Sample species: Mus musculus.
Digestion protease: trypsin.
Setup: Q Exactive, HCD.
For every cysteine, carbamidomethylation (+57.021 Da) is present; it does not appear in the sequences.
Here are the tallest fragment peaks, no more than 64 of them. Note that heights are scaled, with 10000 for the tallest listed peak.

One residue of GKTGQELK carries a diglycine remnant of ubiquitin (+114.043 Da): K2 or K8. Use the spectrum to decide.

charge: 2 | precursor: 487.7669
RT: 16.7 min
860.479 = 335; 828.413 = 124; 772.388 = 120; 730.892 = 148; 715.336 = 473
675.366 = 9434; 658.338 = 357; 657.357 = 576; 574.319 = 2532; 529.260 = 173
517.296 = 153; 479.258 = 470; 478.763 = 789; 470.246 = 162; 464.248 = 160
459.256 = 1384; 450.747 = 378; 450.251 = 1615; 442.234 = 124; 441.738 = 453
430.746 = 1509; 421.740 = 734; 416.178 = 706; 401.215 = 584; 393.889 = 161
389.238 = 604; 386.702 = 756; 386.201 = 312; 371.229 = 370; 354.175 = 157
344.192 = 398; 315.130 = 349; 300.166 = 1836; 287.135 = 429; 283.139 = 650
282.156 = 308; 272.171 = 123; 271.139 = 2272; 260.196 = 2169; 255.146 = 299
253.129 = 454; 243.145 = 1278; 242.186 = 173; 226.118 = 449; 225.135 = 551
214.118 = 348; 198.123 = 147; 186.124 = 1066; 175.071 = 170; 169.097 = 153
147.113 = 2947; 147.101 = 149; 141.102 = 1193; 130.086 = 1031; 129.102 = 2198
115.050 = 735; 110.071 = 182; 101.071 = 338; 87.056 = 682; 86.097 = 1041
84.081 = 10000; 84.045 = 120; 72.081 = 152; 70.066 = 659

There is a fit between y(1)+ at 147.113, y(5)+ at 574.319 and y(6)+ at 675.366 and K2, and none between y(1)+ at 147.113, y(5)+ at 574.319 and y(6)+ at 675.366 and K8. The modification sits at K2, so the peptide is GK[GG]TGQELK.

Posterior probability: 0.99
Peak labels: 84.045 imm. E-H2O | 84.081 imm. K-NH3 | 86.097 imm. L/I | 101.071 imm. Q | 129.102 y(1)-H2O+ | 130.086 y(1)-NH3+ | 147.113 y(1)+ | 242.186 y(2)-H2O+ | 260.196 y(2)+ | 272.171 a(2)+ | 282.156 b(2)-H2O+ | 283.139 b(2)-NH3+ | 287.135 int TGQ | 300.166 b(2)+ | 315.130 int GQE | 344.192 int K[GG]T | 371.229 y(3)-H2O+ | 389.238 y(3)+ | 401.215 b(3)+ | 416.178 int TGQE | 450.251 y(7)-H2O++ | 450.747 y(7)-NH3++ | 459.256 y(7)++ | 478.763 prec-H2O++ | 479.258 prec-NH3++ | 517.296 y(4)+ | 574.319 y(5)+ | 657.357 y(6)-H2O+ | 658.338 y(6)-NH3+ | 675.366 y(6)+ | 715.336 b(6)+ | 828.413 b(7)+